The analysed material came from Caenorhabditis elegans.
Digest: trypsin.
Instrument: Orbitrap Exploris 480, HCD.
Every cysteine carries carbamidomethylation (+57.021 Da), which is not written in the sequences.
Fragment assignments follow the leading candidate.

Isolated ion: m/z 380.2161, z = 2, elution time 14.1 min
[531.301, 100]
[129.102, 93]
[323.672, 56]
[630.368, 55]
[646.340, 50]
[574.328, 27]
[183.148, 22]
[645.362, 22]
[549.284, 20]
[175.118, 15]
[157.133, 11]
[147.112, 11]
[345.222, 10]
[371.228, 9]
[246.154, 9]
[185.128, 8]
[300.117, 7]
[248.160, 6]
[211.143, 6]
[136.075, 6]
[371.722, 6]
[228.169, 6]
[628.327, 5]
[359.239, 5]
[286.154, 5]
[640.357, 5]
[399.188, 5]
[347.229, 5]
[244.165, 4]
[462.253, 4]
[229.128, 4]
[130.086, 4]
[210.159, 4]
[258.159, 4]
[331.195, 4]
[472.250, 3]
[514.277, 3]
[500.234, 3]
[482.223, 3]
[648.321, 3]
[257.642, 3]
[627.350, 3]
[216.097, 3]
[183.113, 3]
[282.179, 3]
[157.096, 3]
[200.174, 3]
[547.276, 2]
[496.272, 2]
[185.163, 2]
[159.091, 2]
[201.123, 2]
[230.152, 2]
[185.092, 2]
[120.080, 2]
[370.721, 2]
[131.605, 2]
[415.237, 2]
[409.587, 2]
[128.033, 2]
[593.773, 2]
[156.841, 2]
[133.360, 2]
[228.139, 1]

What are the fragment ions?
y1 +K (147.11), y2 +T (248.16), y3 +V (347.23), y4 +D (462.25), y5 +S (549.28), y6 +P (646.34), y6^2 (323.67), b2 +LP (211.14), y1-H2O (129.10), y1-NH3 (130.09), y2-H2O (230.15), y6-H2O (628.33), a2 (183.15), int(PSD) (300.12), int(PSDV) (399.19), int(PSDVT) (500.23)

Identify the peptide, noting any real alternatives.
LPSDVTK
Confidence: 99%

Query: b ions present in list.
b2.

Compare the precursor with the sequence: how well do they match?
Compared with the calculated m/z (380.2160), the error amounts to +0.3 ppm.

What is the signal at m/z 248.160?
The m/z 248.160 peak is y2, meaning the last 2 residues (TK), charge 1+.

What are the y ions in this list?
y1, y2, y3, y4, y5 and y6.